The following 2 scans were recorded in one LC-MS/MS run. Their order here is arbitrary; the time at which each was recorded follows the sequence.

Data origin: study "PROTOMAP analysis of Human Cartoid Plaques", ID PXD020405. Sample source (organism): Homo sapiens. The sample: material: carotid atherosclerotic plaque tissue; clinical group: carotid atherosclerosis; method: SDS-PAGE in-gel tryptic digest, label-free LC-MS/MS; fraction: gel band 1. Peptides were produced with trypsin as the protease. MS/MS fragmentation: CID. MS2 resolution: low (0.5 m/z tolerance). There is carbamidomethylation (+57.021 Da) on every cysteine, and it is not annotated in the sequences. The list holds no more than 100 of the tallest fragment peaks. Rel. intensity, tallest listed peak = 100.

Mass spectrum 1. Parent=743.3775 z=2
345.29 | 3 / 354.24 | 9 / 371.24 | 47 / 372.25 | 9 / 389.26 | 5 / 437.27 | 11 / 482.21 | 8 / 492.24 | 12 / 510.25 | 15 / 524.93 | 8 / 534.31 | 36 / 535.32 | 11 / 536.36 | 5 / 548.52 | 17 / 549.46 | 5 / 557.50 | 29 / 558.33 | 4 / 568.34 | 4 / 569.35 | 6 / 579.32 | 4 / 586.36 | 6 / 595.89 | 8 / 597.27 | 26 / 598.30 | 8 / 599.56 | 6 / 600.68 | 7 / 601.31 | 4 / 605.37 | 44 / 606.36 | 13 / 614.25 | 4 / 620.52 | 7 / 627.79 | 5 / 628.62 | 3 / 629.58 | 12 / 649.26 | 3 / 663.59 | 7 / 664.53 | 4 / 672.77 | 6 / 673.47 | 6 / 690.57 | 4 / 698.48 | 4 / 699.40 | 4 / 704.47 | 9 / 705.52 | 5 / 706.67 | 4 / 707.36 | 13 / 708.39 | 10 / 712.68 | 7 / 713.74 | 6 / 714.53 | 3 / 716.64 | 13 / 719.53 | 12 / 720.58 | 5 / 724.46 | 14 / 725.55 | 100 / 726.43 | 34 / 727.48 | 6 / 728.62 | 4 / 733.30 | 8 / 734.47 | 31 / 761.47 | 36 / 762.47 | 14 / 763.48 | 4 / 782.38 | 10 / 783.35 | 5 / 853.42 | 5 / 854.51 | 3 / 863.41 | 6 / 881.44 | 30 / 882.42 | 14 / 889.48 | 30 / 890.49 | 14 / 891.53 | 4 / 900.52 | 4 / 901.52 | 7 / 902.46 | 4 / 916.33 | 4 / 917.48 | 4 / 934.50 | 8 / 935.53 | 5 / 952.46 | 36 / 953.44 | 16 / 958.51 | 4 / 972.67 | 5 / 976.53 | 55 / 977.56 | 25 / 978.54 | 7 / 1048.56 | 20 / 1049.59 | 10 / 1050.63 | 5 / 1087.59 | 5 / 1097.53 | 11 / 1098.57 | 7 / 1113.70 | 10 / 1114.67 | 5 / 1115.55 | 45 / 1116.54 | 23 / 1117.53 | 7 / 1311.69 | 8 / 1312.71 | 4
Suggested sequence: [+27.9949]-LSGSHSQGVAYPVR [85%]
Assignments: 371.24 y3, 534.31 y4, 605.37 y5, 704.47 y6, 761.47 y7, 889.48 y8, 976.53 y9, 1113.70 y10, 557.50 y10++, 629.58 y12++, 510.25 b5, 597.27 b6, 782.38 b8, 881.44 b9, 952.46 b10, 1115.55 b11, 1311.69 b13, 354.24 y3-NH3, 958.51 y9-H2O, 492.24 b5-H2O, 579.32 b6-H2O, 707.36 b7-H2O, 863.41 b9-H2O, 934.50 b10-H2O, 1097.53 b11-H2O, 345.29 a4, 482.21 a5, 569.35 a6, 853.42 a9, 734.47 precursor-H2O++, 372.25 y3 13C, 535.32 y4 13C, 598.30 b6 13C, 606.36 y5 13C, 705.52 y6 13C, 762.47 y7 13C, 783.35 b8 13C, 882.42 b9 13C, 890.49 y8 13C, 953.44 b10 13C, 977.56 y9 13C, 1114.67 y10 13C, 1116.54 b11 13C, 1312.71 b13 13C
Elution time: 76.1 minutes

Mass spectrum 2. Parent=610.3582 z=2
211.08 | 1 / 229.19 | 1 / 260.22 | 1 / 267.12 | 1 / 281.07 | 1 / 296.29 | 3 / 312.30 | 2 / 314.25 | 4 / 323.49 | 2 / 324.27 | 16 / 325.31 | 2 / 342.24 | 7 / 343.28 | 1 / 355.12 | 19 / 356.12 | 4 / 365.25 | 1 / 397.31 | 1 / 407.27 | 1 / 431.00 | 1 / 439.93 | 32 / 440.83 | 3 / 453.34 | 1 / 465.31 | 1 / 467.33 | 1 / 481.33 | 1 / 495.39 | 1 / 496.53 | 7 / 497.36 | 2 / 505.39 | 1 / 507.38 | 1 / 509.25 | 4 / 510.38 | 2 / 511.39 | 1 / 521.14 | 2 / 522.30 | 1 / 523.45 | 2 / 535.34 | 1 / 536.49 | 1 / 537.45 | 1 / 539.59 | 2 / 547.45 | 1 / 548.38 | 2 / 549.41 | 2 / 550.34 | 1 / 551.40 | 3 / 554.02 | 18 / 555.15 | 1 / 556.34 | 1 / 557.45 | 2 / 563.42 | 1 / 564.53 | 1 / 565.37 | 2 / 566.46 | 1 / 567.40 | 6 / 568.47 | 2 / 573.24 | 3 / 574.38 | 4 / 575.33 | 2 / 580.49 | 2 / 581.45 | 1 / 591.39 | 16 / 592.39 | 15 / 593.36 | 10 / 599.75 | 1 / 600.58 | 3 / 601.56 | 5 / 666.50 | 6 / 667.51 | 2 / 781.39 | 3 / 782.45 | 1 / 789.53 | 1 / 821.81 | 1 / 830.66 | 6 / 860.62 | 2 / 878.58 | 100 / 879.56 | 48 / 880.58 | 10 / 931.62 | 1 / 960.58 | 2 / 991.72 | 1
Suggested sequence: [+27.9949]-ISIPDVGLHLK [85%]
Assignments: 567.40 y5, 666.50 y6, 781.39 y7, 878.58 y8, 439.93 y8++, 496.53 y9++, 342.24 b3, 549.41 y5-H2O, 324.27 b3-H2O, 314.25 a3, 601.56 precursor-H2O++, 568.47 y5 13C, 667.51 y6 13C, 782.45 y7 13C, 879.56 y8 13C
Elution time: 125.4 minutes